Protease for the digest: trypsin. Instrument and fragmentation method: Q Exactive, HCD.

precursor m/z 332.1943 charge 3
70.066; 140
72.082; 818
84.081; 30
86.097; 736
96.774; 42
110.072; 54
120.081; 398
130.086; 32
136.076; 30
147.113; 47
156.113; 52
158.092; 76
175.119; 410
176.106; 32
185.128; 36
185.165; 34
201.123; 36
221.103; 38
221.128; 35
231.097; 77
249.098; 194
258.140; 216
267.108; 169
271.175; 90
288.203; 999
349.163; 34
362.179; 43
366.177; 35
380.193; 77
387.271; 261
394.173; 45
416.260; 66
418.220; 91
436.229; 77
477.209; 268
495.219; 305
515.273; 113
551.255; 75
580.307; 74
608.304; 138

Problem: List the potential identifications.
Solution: YAYPIVLR (confidence 0.98)

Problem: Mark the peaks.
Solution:
175.12  y1
288.20  y2
387.27  y3
416.26  y7^2+
495.22  b4
608.30  b5
158.09  y1-NH3
271.18  y2-NH3
477.21  b4-H2O
580.31  a5
70.07  immonium P
72.08  immonium V
86.10  immonium L/I
136.08  immonium Y

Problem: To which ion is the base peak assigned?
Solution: m/z 288.203 = y2; the last 2 residues (LR), charge 1+.

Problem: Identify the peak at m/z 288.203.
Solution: The ion observed at m/z 288.203 is y2. It represents the last 2 residues (LR), charge 1+.

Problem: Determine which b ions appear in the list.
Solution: b4 and b5.

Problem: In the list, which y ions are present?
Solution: y1, y2, y3 and y7.